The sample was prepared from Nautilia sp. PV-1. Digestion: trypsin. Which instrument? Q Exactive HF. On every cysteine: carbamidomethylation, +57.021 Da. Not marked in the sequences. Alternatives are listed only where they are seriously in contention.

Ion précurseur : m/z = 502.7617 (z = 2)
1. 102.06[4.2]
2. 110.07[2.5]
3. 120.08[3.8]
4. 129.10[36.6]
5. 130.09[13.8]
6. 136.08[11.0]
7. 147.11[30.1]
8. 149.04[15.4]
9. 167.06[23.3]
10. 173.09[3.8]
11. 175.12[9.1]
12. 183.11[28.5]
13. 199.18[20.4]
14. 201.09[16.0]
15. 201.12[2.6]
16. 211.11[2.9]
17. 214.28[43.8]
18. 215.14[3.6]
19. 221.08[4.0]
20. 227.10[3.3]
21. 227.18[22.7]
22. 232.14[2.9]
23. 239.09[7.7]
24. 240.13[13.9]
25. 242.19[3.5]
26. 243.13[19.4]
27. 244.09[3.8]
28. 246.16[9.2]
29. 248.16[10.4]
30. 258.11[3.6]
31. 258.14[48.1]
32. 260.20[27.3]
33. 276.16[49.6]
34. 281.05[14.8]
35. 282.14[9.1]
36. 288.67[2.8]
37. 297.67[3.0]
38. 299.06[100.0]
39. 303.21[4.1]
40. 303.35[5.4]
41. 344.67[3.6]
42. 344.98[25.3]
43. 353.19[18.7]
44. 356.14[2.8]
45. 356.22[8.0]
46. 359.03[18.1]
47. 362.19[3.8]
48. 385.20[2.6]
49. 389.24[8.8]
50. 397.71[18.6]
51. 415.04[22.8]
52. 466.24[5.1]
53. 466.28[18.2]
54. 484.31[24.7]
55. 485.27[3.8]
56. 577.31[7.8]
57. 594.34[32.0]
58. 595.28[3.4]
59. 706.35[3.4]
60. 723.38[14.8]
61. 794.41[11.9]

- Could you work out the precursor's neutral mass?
  Computed: 1003.509 Da. Method: (m/z − 1.00728) × 2.

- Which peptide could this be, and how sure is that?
  (pyro)-QVAEQYRK, 99%

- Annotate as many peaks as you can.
  102.06 -> imm(E) | 129.10 -> y1-18 | 130.09 -> y1-17 | 136.08 -> imm(Y) | 147.11 -> y1 | 183.11 -> a2 | 211.11 -> b2 | 282.14 -> b3 | 297.67 -> y4^2+ | 303.21 -> y2 | 353.19 -> y5-18^2+ | 362.19 -> y5^2+ | 397.71 -> y6^2+ | 466.28 -> y3 | 577.31 -> y4-17 | 594.34 -> y4 | 706.35 -> y5-17 | 723.38 -> y5 | 794.41 -> y6

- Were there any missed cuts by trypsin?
  The enzyme failed to cut after R7, giving a count of 1.

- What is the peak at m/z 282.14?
  Peak m/z 282.14 -> b3: the first 3 residues (QVA), charge 1+.

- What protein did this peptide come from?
  Isoleucine--tRNA ligase (ileS, B9L8Z9, Nautilia profundicola), residues 650 to 657.

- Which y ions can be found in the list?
  y1, y2, y3, y4, y5 and y6.